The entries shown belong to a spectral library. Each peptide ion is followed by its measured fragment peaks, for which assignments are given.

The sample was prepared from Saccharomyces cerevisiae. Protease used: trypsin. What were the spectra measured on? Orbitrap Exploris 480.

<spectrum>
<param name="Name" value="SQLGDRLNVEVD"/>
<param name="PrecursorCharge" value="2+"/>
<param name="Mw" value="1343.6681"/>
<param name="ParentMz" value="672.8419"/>
<mz_array>100.8137 101.0708 102.0551 105.0656 107.0491 129.1023 134.0451 136.0759 181.0613 183.1139 188.1039 197.1283 199.0721 201.1236 216.0980 227.5187 228.1363 229.1172 233.1136 244.1648 329.1835 368.9907 414.7309 478.5113 654.3835 657.3386 768.4237 784.3882 869.4842 883.4591 884.4717 897.4828 903.4435 955.5303 959.4805 983.5224 996.5589 998.5044 1016.4996 1084.5800 1112.5703 1129.5856 1130.6097 1313.1237</mz_array>
<intensity_array>45 57 77 377 46 120 74 68 183 59 65 82 106 72 999 57 84 57 157 108 108 47 49 49 78 74 62 257 87 73 83 342 64 114 154 107 96 74 771 157 649 854 58 61</intensity_array>
<ann>"" "Imm-Q" "Imm-E" "" "" "" "y1" "" "" "" "a2" "" "b2-NH3" "internal VE-CO" "b2" "" "internal LN" "internal VE" "y2" "" "b3" "" "" "" "" "b6" "" "" "" "" "" "" "" "a9" "y8" "b9" "" "" "y9" "a10" "b10" "y10" "" ""</ann>
</spectrum>
Probability correct: 99%

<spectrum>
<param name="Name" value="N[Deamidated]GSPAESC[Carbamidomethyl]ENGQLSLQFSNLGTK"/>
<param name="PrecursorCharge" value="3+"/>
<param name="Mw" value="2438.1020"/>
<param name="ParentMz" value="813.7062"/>
<mz_array>101.0713 105.0702 107.0858 109.0649 117.0702 119.0853 121.1011 123.0807 125.0600 129.1028 131.0857 147.1143 149.0963 153.0908 157.1018 161.0966 167.1068 169.0993 173.0562 173.1291 177.0915 179.1070 186.0876 193.1225 201.1250 232.0936 242.1510 248.1613 260.0884 298.1392 305.1817 385.1729 418.2674 428.1825 438.7328 532.3098 539.2146 548.1761 552.7031 557.2241 619.3420 626.2441 644.2507 659.2130 674.2514 766.4100 804.2740 876.4564 877.4481 885.4794 894.4678 933.3378 974.3613 1007.5538 1076.5825 1077.5665 1087.4010 1094.5878 1095.5839 1104.3900 1207.6718 1215.4329 1232.4509 1233.4562</mz_array>
<intensity_array>256 182 116 122 125 114 97 169 108 150 177 169 130 93 115 96 114 133 178 311 149 103 113 92 240 117 154 96 228 239 309 110 214 236 165 158 219 122 106 375 657 110 105 128 111 999 158 93 376 200 724 163 115 397 100 132 97 582 625 114 233 172 128 169</intensity_array>
<ann>"Imm-Q" "" "" "" "" "" "" "" "" "y1-H2O" "" "y1" "" "" "" "" "" "internal PA" "b2" "" "" "" "internal GQ" "" "y4-NH3²⁺" "a3" "internal QL" "y2" "b3" "internal PAE" "y3" "internal SPAE" "y4" "b5" "y8-H2O²⁺" "y5" "b6-H2O" "" "" "b6" "y6" "b7-H2O" "b7" "" "internal PAESC[Carbamidomethyl]E" "y7" "" "y8-H2O" "y8-NH3" "" "y8" "" "" "y9" "y10-H2O" "y10-NH3" "" "y10" "y10 13C" "b11" "y11" "b12-NH3" "b12" "b12 13C"</ann>
</spectrum>
Probability correct: 98%

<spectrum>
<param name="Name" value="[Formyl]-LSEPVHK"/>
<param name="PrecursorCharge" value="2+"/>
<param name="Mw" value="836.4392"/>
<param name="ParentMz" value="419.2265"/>
<mz_array>102.0550 110.0714 112.0873 114.0908 116.0705 120.0807 129.1023 130.0858 136.0755 147.1127 149.0234 156.0767 158.0917 167.0321 175.1189 183.1118 187.1432 189.0866 199.0715 201.1235 211.1076 217.0821 229.1182 237.1347 240.6501 265.1266 266.1618 284.1714 296.1659 304.1617 312.1554 319.1711 321.6717 334.1852 340.1517 352.1941 358.1598 360.6945 375.6858 383.2400 384.1505 401.2219 402.1597 406.2044 410.2207 462.2818 463.2273 480.2115 480.2930 507.2480 508.2624 536.2681 573.3130 583.2806 591.3269 600.3048 601.3099 609.3337 652.3095 653.3099 691.3358 696.3625 720.3822 748.3705</mz_array>
<intensity_array>575 447 49 92 52 460 295 136 150 249 346 82 98 52 593 109 96 167 182 67 204 232 186 71 58 75 223 514 87 999 87 63 63 168 121 78 56 43 65 54 57 75 56 232 137 71 70 61 944 96 62 53 74 51 175 138 142 149 94 121 44 144 67 64</intensity_array>
<ann>"Imm-E" "Imm-H" "" "a1" "" "" "y1-H2O" "y1-NH3" "" "y1" "" "" "" "" "" "" "" "" "" "a2" "b2-H2O" "" "b2" "" "y4²⁺" "" "y2-H2O" "y2" "y5-H2O²⁺" "" "" "" "" "internal PVH" "b3-H2O" "" "b3" "" "" "y3" "" "" "" "" "precursor-H2O²⁺" "y4-H2O" "internal EPVH" "" "y4" "" "" "b5-H2O" "" "" "y5-H2O" "" "" "y5" "" "" "b6" "y6" "" ""</ann>
</spectrum>
Probability correct: 85%

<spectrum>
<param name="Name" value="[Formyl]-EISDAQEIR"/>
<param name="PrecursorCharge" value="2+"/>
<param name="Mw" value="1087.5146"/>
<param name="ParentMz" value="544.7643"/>
<mz_array>102.0549 110.0715 112.0866 112.5654 120.0814 124.2503 129.1022 130.0507 130.0862 131.1188 136.0754 147.1131 157.0607 158.0448 158.0924 173.1289 175.0710 175.1189 186.0868 193.0972 200.1029 203.0668 215.1418 225.1223 243.1331 244.1664 249.4552 253.1192 271.1287 271.1697 274.1039 288.2035 308.6764 312.1554 340.1493 358.1620 402.1641 417.2458 455.1758 471.2444 473.1895 527.2988 528.2797 531.2056 535.7635 562.9132 580.9252 599.3254 616.3416 652.6788 731.3674 800.3825 818.3995 828.3810 845.5400</mz_array>
<intensity_array>15 26 18 12 24 14 44 16 28 22 62 25 34 16 23 17 26 157 18 22 15 58 17 29 63 56 18 32 217 24 29 155 26 21 59 32 18 126 31 28 21 19 39 26 40 98 76 32 567 20 465 74 999 20 19</intensity_array>
<ann>"Imm-E" "" "Imm-R-NH3" "" "" "" "" "a1" "" "" "" "" "" "b1" "y1-NH3" "" "internal SD-CO" "y1" "" "" "internal AQ" "internal SD" "" "" "a2" "" "" "b2-H2O" "b2" "" "internal SDA" "y2" "y5²⁺" "" "b3-H2O" "b3" "internal SDAQ" "y3" "b4-H2O" "" "b4" "y4-H2O" "y4-NH3" "" "precursor-H2O²⁺" "" "" "" "y5" "" "y6" "y7-H2O" "y7" "" ""</ann>
</spectrum>
Probability correct: 90%